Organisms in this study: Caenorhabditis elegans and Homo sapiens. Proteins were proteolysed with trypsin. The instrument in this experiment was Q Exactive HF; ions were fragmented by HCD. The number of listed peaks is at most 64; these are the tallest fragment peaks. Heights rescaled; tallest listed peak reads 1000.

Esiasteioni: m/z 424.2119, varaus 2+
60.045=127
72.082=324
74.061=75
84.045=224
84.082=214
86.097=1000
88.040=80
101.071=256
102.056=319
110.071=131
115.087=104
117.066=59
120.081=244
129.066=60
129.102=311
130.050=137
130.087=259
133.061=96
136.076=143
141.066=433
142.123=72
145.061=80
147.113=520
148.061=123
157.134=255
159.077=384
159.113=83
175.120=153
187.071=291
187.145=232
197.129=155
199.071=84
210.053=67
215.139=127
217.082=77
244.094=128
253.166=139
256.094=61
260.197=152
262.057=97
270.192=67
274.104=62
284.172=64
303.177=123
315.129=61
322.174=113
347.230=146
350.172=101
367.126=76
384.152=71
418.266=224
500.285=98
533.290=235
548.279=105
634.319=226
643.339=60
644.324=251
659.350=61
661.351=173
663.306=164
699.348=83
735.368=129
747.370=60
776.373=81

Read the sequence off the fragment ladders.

The precursor, m/z 424.2119 with charge state 2+, has neutral mass 846.409 Da.

With water plus a proton (19.018) as the starting point, the y ladder from the C-terminus reads:
y1 147.113: +128.095 = K
y2 260.197: +113.084 = L/I
y3 347.230: +87.033 = S
y4 418.266: +71.036 = A
y5 533.290: +115.024 = D
y6 661.351: +128.061 = Q
y7 776.373: +115.022 = D
Last y -> MH+ (whole peptide): 71.04 = A

The b series is read from the N-terminus and starts from a proton (1.007):
b? 187.071: +186.064 = a gap, perhaps W, or A + D, or E + G
b? 315.129: +128.058 = Q

Assigned peptide ADQDASIK, theoretical mass 846.408 Da. Note that the steps do not separate L from I.

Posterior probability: 99%
Ion assignments: 147.113 -> y1; 260.197 -> y2; 347.230 -> y3; 418.266 -> y4; 533.290 -> y5; 661.351 -> y6; 776.373 -> y7; 187.071 -> b2; 315.129 -> b3; 129.102 -> y1-H2O; 130.087 -> y1-NH3; 643.339 -> y6-H2O; 644.324 -> y6-NH3; 322.174 -> y6-H2O^2+; 159.077 -> a2; 256.094 -> int(DAS-H2O); 274.104 -> int(DAS); 60.045 -> imm(S); 84.045 -> imm(Q-NH3); 84.082 -> imm(K-NH3); 86.097 -> imm(L/I); 88.040 -> imm(D); 101.071 -> imm(Q)